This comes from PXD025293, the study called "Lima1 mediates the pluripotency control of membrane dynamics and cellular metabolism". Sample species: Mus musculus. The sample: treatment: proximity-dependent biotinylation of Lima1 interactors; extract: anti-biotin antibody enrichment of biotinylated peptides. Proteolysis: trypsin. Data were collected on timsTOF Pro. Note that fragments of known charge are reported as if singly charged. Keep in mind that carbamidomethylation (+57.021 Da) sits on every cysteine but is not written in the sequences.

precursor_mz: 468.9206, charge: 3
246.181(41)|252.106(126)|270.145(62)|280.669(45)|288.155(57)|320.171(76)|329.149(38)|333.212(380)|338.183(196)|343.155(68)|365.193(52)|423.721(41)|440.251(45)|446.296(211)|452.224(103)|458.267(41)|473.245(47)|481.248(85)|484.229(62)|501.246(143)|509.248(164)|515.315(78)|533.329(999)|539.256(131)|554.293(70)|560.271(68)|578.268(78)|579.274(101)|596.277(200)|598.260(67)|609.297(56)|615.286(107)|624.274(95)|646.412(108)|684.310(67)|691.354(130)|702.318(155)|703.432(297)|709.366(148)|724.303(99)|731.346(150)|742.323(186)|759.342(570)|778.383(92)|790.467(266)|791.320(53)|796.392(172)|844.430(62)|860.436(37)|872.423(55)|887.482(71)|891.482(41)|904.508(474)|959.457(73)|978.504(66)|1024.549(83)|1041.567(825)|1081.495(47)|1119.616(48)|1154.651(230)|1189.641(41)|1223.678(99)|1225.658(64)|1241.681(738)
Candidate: YSIHNSGISISVK 99%
Modifications: none
Molecular formula: C62H101N17O20
Theoretical neutral mass: 1403.7409 Da
Error: -0.6 ppm
Matched intensity: 71%
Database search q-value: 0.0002
Protein match: DNA mismatch repair protein MLH1 (Mlh1, Q8VDI4)
Residues: 183-195
Explained peaks:
* 246.18 = y2
* 333.21 = y3
* 446.30 = y4
* 533.33 = y5
* 646.41 = y6
* 703.43 = y7
* 790.47 = y8
* 904.51 = y9
* 1041.57 = y10
* 1154.65 = y11
* 1241.68 = y12
* 501.25 = b4
* 615.29 = b5
* 702.32 = b6
* 759.34 = b7
* 872.42 = b8
* 959.46 = b9
* 515.32 = y5-18
* 887.48 = y9-17
* 1024.55 = y10-17
* 1223.68 = y12-18
* 598.26 = b5-17
* 684.31 = b6-18
* 731.35 = a7
* 844.43 = a8
* 270.15 = internal SIS-18
* 288.16 = internal SIS
* 320.17 = internal SIH-18
* 338.18 = internal SIH
* 365.19 = internal IHN
* 452.22 = internal SIHN